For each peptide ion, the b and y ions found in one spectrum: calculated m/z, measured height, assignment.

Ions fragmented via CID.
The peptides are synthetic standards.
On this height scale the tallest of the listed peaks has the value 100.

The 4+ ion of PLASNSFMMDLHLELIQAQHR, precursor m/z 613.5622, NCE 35
211.144   9 (b2)
251.477   3 (y6^3)
256.140   3 (y4^2)
282.181   5 (b3)
289.172   2 (y7^3)
312.178   6 (y2)
320.170   4 (y5^2)
332.186   3 (y8^3)
369.213   7 (b4)
369.880   5 (y9^3)
376.712   5 (y6^2)
415.567   5 (y10^3)
433.254   3 (y7^2)
440.236   14 (y3)
453.261   28 (y11^3)
483.256   19 (b5)
491.604   5 (y12^3)
497.775   5 (y8^2)
511.274   29 (y4)
535.284   19 (y13^3)
554.317   19 (y9^2)
570.288   23 (b6)
578.964   37 (y14^3)
622.847   14 (y10^2)
627.987   8 (y15^3)
639.332   29 (y5)
656.998   9 (y16^3)
672.807   6 (b12^2)
679.389   8 (y11^2)
695.012   14 (y17^3)
717.357   15 (b7)
724.023   13 (y18^3)
729.349   7 (b13^2)
736.902   51 (y12^2)
747.702   71 (y19^3)
752.416   7 (y6)
759.710   10 (b20^3)
785.396   24 (y20^3)
793.871   29 (b14^2)
802.422   100 (y13^2)
848.397   9 (b8)
850.413   51 (b15^2)
865.500   4 (y7)
867.943   96 (y14^2)
906.955   10 (b16^2)
941.477   32 (y15^2)
970.984   4 (b17^2)
984.993   18 (y16^2)
994.543   4 (y8)
1042.014   3 (y17^2)
1085.530   2 (y18^2)
1094.464   8 (b10)

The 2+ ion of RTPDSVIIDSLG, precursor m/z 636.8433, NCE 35
276.155   6 (y3)
391.182   22 (y4)
441.756   22 (b8^2)
470.236   11 (b4)
499.269   28 (b9^2)
504.266   28 (y5)
542.785   94 (b10^2)
599.327   100 (b11^2)
617.350   28 (y6)
656.336   39 (b6)
769.420   72 (b7)
803.451   22 (y8)
882.504   72 (b8)
997.531   33 (b9)
1015.531   6 (y10)
1084.563   44 (b10)

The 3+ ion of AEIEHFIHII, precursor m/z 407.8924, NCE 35
132.102   2 (y1)
201.087   18 (b2)
245.186   6 (y2)
290.640   1 (b5^2)
364.174   2 (b6^2)
390.232   12 (y6^2)
454.753   10 (y7^2)
489.246   7 (b8^2)
495.329   1 (y4)
511.295   100 (y8^2)
545.788   4 (b9^2)
575.816   10 (y9^2)
642.397   2 (y5)

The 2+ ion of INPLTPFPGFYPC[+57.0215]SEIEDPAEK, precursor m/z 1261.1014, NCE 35
438.271   1 (b4)
444.245   9 (y4)
539.319   6 (b5)
559.272   3 (y5)
688.315   2 (y6)
783.440   7 (b7)
801.399   2 (y7)
869.885   9 (y15^2)
943.419   1 (y16^2)
991.946   29 (y17^2)
1017.474   2 (y9)
1042.469   16 (y18^2)
1084.583   6 (b10)
1147.538   100 (y20^2)
1204.559   2 (y21^2)
1247.646   7 (b11)
1274.557   15 (y11)
1437.620   11 (y12)
1584.689   2 (y13)
1641.710   2 (y14)
1720.804   1 (b15)
1738.763   24 (y15)
1833.888   2 (b16)
1885.831   1 (y16)
1962.931   1 (b17)
1982.884   38 (y17)

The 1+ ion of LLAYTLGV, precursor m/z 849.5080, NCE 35
288.192   2 (y3)
298.213   3 (b3)
389.239   5 (y4)
461.276   6 (b4)
552.303   14 (y5)
562.324   51 (b5)
623.340   11 (y6)
675.408   100 (b6)
732.429   39 (b7)
736.424   1 (y7)